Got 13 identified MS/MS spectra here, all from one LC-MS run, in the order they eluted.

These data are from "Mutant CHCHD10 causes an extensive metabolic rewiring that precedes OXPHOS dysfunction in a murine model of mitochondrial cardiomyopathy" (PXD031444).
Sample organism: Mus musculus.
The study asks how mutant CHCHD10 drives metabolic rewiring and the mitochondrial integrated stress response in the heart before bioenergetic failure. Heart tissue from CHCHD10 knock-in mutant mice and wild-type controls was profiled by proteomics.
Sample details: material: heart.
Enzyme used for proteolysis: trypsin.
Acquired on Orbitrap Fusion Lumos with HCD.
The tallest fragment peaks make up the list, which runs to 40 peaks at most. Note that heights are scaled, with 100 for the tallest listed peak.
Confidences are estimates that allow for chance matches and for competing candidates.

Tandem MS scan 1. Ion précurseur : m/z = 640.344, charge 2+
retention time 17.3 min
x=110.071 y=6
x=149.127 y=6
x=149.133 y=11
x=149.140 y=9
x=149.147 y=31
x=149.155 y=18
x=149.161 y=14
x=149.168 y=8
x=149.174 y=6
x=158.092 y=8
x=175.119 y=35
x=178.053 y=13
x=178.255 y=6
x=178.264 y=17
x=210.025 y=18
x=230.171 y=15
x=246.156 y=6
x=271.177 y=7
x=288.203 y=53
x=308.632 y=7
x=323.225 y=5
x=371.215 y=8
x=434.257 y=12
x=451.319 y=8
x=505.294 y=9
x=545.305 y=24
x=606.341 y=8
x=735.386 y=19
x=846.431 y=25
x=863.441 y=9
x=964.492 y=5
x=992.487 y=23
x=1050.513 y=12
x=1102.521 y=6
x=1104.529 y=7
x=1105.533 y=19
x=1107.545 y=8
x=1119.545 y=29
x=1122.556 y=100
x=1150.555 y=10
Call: [TMTpro]-EATEQEIR
Confidence: secure, 99%
Share of listed intensity explained: 37%
Assigned peaks: y2+ = 288.203, y1+ = 175.119, y7+ = 846.431, y4+ = 545.305, b6+ = 992.487, b4+ = 735.386, b1+ = 434.257, b5+ = 863.441, b2+ = 505.294, b3+ = 606.341, y1-NH3+ = 158.092, y2-NH3+ = 271.177, a6+ = 964.492

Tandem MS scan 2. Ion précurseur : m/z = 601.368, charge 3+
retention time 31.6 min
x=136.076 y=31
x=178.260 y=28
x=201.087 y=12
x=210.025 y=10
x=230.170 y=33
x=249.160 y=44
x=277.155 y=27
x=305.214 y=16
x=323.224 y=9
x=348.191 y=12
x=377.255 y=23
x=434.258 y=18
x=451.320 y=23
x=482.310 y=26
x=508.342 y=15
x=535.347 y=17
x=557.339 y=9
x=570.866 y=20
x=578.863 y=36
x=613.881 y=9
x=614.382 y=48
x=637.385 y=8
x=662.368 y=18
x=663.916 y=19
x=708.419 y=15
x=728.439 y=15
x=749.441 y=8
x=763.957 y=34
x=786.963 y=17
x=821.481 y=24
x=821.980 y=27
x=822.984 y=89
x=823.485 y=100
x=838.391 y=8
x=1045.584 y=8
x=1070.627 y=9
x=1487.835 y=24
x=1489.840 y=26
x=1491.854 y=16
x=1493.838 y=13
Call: [TMTpro]-EIDK[TMTpro]AEGK[TMTpro]
Confidence: probable, 90%
Share of listed intensity explained: 14% | Species: Mus musculus
Assigned peaks: y1+ = 451.320, y5++ = 570.866, b3+ = 662.368, b1+ = 434.258, cleaved tag = 305.214, y4+ = 708.419, y2+ = 508.342, y3+ = 637.385

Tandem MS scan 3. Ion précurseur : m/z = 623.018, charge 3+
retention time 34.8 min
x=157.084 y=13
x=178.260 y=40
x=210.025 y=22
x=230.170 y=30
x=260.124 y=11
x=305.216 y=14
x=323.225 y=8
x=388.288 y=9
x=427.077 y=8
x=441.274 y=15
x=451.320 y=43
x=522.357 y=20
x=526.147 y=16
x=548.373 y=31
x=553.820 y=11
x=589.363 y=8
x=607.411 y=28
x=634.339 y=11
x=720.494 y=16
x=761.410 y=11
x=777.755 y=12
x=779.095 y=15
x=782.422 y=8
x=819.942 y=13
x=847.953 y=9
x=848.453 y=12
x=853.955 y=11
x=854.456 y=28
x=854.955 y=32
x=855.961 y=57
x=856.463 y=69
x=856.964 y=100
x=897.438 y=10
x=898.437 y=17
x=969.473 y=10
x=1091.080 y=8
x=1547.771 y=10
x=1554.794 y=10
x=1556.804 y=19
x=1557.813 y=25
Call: [TMTpro]-GGGIGDRDGVMPK[TMTpro]
Confidence: probable, 90%
Share of listed intensity explained: 14% | Species: Mus musculus
Assigned peaks: y1+ = 451.320, y2+ = 548.373, cleaved tag = 305.216, y7++ = 553.820, b6+ = 761.410, b4+ = 589.363

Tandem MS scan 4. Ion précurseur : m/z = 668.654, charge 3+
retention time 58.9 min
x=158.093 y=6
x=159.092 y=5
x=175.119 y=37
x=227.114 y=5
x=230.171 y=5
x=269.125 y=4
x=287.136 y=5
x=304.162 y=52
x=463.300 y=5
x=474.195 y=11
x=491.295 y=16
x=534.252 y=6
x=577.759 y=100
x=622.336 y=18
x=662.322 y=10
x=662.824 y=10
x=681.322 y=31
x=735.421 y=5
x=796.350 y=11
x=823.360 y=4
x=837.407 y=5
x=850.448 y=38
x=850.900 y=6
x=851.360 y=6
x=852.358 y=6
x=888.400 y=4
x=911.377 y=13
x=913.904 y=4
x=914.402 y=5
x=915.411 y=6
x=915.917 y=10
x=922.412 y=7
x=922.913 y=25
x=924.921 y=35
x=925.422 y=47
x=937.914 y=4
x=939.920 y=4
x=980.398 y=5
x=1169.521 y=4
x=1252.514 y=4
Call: [TMTpro]-WMIDSRDDFTEER
Confidence: secure, 99%
Share of listed intensity explained: 67% | Species: Mus musculus
Assigned peaks: y9++ = 577.759, y2+ = 304.162, b4+ = 850.448, y1+ = 175.119, y5+ = 681.322, b2+ = 622.336, b1+ = 491.295, y7+ = 911.377, y6+ = 796.350, internal DSRD = 474.195, b8++ iso1 = 662.824, b8++ = 662.322, y4+ = 534.252, b11++ = 850.900, y1-NH3+ = 158.093, b3+ = 735.421, a1+ = 463.300, Imm-W = 159.092, y2-NH3+ = 287.136, y10-NH3+ = 1252.514

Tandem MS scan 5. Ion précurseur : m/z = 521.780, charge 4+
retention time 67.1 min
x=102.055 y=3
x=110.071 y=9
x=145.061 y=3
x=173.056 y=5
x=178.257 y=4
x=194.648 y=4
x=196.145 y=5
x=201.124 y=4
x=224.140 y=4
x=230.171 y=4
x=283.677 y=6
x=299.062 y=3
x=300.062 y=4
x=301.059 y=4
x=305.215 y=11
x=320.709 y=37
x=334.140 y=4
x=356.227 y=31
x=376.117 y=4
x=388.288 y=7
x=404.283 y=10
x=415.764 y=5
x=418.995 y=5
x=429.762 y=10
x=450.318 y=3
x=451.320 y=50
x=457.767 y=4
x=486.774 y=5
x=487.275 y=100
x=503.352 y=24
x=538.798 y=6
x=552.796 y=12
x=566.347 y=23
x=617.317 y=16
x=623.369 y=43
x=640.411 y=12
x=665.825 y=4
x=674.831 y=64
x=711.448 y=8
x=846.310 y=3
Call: [TMTpro]-VVHAFDMEDLGDK[TMTpro]
Confidence: secure, 99%
Share of listed intensity explained: 87% | Species: Mus musculus
Assigned peaks: b6++ = 487.275, b9++ = 674.831, y1+ = 451.320, y3+ = 623.369, b3++ = 320.709, b4++ = 356.227, b2+ = 503.352, y2+ = 566.347, b8++ = 617.317, b7++ = 552.796, b3+ = 640.411, cleaved tag = 305.215, b1+ = 404.283, b5++ = 429.762, Imm-H = 110.071, b4+ = 711.448, y2++ = 283.677, internal GD = 173.056, internal AFD = 334.140, b9-H2O++ = 665.825, internal DME = 376.117, internal GD-CO = 145.061, Imm-E = 102.055

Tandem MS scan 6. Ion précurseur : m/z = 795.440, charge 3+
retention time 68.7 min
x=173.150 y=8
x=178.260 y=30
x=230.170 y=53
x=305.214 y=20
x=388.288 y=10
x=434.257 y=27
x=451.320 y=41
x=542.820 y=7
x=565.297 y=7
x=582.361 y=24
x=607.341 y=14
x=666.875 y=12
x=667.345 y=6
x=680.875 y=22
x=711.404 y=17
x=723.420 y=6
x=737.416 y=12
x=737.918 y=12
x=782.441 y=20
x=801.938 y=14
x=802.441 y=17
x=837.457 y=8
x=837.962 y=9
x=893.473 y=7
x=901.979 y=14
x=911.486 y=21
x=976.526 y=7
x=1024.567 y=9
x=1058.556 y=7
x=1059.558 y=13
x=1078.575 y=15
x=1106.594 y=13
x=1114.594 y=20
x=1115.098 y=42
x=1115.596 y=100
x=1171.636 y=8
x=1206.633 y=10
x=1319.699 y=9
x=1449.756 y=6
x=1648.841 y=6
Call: [TMTpro]-EMSK[TMTpro]EFIEAEMK[TMTpro]
Confidence: secure, 99%
Share of listed intensity explained: 47% | Species: Mus musculus
Assigned peaks: y1+ = 451.320, b1+ = 434.257, y2+ = 582.361, b6++ = 680.875, y5+ = 911.486, y4+ = 782.441, cleaved tag = 305.214, b8++ iso1 = 802.441, y3+ = 711.404, b5++ = 607.341, b8++ = 801.938, b10++ = 901.979, b7++ iso1 = 737.918, b7++ = 737.416, b9++ iso1 = 837.962, y6+ = 1024.567, b9++ = 837.457, y7+ = 1171.636, b2+ = 565.297, b4++ = 542.820, y5-H2O+ = 893.473

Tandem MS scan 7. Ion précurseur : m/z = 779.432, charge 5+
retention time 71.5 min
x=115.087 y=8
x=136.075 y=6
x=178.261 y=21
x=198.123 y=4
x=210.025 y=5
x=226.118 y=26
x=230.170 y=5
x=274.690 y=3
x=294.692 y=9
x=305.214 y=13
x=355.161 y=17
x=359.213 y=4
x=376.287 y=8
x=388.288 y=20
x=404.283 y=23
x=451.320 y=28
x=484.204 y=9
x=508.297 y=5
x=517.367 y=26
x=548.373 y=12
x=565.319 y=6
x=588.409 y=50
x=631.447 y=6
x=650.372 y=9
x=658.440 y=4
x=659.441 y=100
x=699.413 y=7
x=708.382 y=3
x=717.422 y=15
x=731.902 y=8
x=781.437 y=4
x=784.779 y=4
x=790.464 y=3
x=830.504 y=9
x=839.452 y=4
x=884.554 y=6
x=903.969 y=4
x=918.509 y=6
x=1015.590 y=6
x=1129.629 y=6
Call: [TMTpro]-VLAAPQEESNAQK[TMTpro]IEDVYGLNGQIEHK[TMTpro]
Confidence: secure, 99%
Share of listed intensity explained: 80% | Species: Mus musculus
Assigned peaks: b4+ = 659.441, b3+ = 588.409, y1+ = 451.320, b2+ = 517.367, internal PQ = 226.118, b1+ = 404.283, internal PQE = 355.161, y3+ = 717.422, cleaved tag = 305.214, y9++ = 650.372, internal PQEE = 484.204, y2++ = 294.692, y4+ = 830.504, y10++ = 731.902, a1+ = 376.287, y3-H2O+ = 699.413, b6+ = 884.554, y7++ = 565.319, Imm-Y = 136.075, y7+ = 1129.629, y6+ = 1015.590, a4+ = 631.447, y6++ = 508.297, internal PQ-CO = 198.123, y11++ = 781.437, y3++ = 359.213, internal K[TMTpro]IED = 790.464

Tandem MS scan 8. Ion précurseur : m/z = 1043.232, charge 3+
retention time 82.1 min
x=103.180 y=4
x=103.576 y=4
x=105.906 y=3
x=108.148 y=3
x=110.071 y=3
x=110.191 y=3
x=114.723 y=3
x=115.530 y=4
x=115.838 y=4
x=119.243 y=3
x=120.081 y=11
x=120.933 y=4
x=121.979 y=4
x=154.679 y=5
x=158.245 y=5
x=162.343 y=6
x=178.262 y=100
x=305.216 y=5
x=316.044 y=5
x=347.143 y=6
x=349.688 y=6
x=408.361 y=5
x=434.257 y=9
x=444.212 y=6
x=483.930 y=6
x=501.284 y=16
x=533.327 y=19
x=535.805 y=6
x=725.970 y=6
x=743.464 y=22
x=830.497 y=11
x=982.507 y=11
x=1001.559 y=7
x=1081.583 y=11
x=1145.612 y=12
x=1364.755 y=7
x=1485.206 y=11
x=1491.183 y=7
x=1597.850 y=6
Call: [TMTpro]-EVPISNGSGFVVASDGLIVTNAHVVADR
Confidence: probable, 90%
Share of listed intensity explained: 35% | Species: Mus musculus
Assigned peaks: b4+ = 743.464, b2+ = 533.327, b9+ = 1145.612, Imm-F = 120.081, b5+ = 830.497, y10+ = 1081.583, y9+ = 982.507, b1+ = 434.257, y13+ = 1364.755, b7+ = 1001.559, cleaved tag = 305.216, Imm-H = 110.071

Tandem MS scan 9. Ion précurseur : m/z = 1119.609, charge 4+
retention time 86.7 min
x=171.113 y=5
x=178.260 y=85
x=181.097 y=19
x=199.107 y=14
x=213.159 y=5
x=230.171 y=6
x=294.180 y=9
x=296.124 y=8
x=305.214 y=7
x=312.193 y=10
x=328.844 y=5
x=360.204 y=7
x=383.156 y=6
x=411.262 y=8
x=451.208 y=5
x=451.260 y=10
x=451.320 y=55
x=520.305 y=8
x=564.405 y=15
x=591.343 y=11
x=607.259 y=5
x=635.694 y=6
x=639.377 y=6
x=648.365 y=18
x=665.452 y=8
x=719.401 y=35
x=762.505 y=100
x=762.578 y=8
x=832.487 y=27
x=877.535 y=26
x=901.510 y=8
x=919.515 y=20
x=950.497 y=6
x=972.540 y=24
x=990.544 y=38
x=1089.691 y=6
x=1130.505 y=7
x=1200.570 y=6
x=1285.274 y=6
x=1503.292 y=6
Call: [TMTpro]-NTAGAISAPSESTGTIIC[Carbamidomethyl]K[TMTpro]DEYEAPTIVLDPTIK[TMTpro]
Confidence: probable, 90%
Share of listed intensity explained: 67% | Species: Mus musculus
Assigned peaks: y4+ = 762.505, y1+ = 451.320, b5+ = 719.401, b6+ = 832.487, y5+ = 877.535, b8-H2O+ = 972.540, b7+ = 919.515, internal PT-H2O = 181.097, b4+ = 648.365, y2+ = 564.405, internal PT = 199.107, b3+ = 591.343, internal PTI = 312.193, internal PTI-H2O = 294.180, y3+ = 665.452, b7-H2O+ = 901.510, b2+ = 520.305, internal PTIV = 411.262, cleaved tag = 305.214, y7+ = 1089.691, internal PTIVLD = 639.377, internal PT-CO = 171.113, internal IV = 213.159

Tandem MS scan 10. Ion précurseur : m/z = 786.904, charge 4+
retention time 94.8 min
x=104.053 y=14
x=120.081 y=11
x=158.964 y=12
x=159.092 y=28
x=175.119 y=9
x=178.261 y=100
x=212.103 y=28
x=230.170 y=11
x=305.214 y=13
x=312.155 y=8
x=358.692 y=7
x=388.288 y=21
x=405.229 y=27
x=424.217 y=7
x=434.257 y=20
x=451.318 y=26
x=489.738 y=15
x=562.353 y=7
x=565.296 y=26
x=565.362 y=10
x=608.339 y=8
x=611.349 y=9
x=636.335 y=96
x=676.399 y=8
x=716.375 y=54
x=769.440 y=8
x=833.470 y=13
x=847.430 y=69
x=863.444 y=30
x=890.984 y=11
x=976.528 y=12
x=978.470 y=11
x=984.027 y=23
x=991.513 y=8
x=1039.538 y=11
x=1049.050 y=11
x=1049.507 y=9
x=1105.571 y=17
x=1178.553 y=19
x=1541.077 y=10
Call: [TMTpro]-EMAPNMAEWDQK[TMTpro]ELFPVDVMR
Confidence: secure, 99%
Share of listed intensity explained: 71% | Species: Mus musculus
Assigned peaks: b3+ = 636.335, b5+ = 847.430, y6+ = 716.375, y7+ = 863.444, Imm-W = 159.092, internal PN = 212.103, y3+ = 405.229, b2+ = 565.296, y13++ = 984.027, b1+ = 434.257, b8+ = 1178.553, y9+ = 1105.571, Imm-M = 104.053, y11++ = 833.470, cleaved tag = 305.214, y8+ = 976.528, y12++ = 890.984, Imm-F = 120.081, y14-H2O++ = 1039.538, b6+ = 978.470, y1+ = 175.119, b7+ = 1049.507, internal PVD = 312.155, internal DQK[TMTpro] = 676.399, a3+ = 608.339, y10++ = 769.440, y6++ = 358.692, internal K[TMTpro]E = 562.353

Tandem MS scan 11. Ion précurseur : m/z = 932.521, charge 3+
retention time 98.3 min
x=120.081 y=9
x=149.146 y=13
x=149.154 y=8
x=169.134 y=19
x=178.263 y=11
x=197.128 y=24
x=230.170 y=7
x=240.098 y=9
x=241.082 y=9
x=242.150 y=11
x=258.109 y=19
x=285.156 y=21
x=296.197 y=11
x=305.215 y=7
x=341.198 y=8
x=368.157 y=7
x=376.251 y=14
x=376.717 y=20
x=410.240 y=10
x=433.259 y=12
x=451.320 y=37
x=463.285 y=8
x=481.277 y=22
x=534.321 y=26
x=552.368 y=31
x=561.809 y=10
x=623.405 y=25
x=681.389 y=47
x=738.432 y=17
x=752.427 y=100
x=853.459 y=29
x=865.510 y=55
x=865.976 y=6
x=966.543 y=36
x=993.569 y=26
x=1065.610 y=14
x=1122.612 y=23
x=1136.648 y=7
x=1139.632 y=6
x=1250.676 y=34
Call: [TMTpro]-ASAFALQEQPVVNAVIDDATK[TMTpro]
Confidence: secure, 99%
Share of listed intensity explained: 85% | Species: Mus musculus
Assigned peaks: b5+ = 752.427, b6+ = 865.510, b4+ = 681.389, y1+ = 451.320, y6+ = 966.543, b9+ = 1250.676, y2+ = 552.368, y5+ = 853.459, b7+ = 993.569, b3+ = 534.321, y3+ = 623.405, internal PV = 197.128, b8+ = 1122.612, internal PVVNA = 481.277, internal VNA = 285.156, internal QE = 258.109, internal PV-CO = 169.134, y4+ = 738.432, y7+ = 1065.610, b1+ = 376.251, internal PVV = 296.197, internal LQ = 242.150, internal PVVN = 410.240, internal QE-H2O = 240.098, Imm-F = 120.081, b2+ = 463.285, y8+ = 1136.648, cleaved tag = 305.215

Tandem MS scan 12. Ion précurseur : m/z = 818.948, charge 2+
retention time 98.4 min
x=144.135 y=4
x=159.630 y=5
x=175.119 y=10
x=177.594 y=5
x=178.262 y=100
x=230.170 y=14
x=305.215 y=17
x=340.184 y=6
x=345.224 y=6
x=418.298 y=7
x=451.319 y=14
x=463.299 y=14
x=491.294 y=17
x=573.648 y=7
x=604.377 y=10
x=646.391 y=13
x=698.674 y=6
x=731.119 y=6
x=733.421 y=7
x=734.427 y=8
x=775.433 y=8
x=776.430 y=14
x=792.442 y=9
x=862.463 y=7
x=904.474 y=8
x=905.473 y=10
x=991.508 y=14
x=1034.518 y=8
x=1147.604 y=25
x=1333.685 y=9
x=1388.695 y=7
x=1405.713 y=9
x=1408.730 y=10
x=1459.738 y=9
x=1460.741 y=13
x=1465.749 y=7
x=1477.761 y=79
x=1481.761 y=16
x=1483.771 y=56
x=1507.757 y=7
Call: [TMTpro]-WLEEELSTLGR
Confidence: secure, 99%
Share of listed intensity explained: 22% | Species: Mus musculus
Assigned peaks: b1+ = 491.294, cleaved tag = 305.215, a1+ = 463.299, b5+ = 991.508, y6+ = 646.391, y1+ = 175.119, b2+ = 604.377, y8+ = 904.474, y7+ = 775.433, b4+ = 862.463, b3+ = 733.421, y3+ = 345.224

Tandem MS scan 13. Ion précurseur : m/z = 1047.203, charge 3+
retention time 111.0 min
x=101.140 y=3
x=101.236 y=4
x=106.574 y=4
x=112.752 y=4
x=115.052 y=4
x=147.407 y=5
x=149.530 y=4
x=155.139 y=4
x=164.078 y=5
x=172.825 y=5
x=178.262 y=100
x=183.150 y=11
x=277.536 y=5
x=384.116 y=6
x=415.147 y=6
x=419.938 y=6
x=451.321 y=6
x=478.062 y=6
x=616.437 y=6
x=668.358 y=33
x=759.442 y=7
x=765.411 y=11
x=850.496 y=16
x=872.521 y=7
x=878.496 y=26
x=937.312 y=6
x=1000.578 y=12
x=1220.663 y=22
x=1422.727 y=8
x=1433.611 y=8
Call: [TMTpro]-SFEPLPISPSDDQAMGYQLLQETIR
Confidence: probable, 90%
Share of listed intensity explained: 40% | Species: Mus musculus
Assigned peaks: b3+ = 668.358, b5+ = 878.496, y10+ = 1220.663, a5+ = 850.496, y8+ = 1000.578, b4+ = 765.411, y6+ = 759.442, y7+ = 872.521, internal PSDD = 415.147